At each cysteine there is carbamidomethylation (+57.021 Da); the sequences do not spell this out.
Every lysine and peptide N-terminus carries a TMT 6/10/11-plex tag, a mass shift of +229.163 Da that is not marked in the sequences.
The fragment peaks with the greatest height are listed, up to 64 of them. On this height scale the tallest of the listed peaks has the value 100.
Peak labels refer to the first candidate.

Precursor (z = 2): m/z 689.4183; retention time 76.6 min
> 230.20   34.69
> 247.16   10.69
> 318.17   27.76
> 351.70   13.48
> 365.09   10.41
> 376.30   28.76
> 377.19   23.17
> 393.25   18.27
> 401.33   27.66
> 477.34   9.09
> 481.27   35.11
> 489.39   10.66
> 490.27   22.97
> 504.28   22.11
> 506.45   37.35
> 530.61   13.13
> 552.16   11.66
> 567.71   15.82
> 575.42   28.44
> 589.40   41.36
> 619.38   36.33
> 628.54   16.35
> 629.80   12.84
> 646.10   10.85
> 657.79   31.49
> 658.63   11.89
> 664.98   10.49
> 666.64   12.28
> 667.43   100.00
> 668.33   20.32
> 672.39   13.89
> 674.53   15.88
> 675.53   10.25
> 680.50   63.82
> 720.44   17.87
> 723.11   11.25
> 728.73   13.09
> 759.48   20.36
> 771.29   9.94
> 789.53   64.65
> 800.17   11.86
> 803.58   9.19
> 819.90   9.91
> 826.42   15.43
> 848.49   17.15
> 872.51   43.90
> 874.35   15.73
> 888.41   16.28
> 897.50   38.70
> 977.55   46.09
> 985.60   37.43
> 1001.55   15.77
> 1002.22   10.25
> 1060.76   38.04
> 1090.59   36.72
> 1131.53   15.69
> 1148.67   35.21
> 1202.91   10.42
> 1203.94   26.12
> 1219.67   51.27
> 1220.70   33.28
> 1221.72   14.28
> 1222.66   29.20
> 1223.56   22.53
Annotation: 401.33 [y3 +LLR] | 759.48 [y6 +TQE] | 872.51 [y7 +L] | 985.60 [y8 +L] | 393.25 [b1 +Y] | 506.45 [b2 +L] | 619.38 [b3 +L] | 720.44 [b4 +T] | 848.49 [b5 +Q] | 977.55 [b6 +E] | 1090.59 [b7 +L] | 680.50 [precursor-H2O 2+]
Proposed sequence: YLLTQELLR (confidence 0.99)
Mods: only the fixed ones
Formula: C61[13C]4H109N14[15N]O17
Mass error: -0.7 ppm
Share of listed intensity explained: 26%
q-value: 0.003
Observed mass: 1376.822 Da
Stretches of unproven order: L8-R9

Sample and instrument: Species listed for the study: Homo sapiens and Mus musculus. The sample: material: sorted blood reticulocytes; method: TMT multiplexed, SPS-MS3 with FAIMS; fraction: BPRP fraction 05. Peptides were produced with trypsin as the protease. The experiment used CID for fragmentation. Fragment m/z values are accurate only to about 0.5.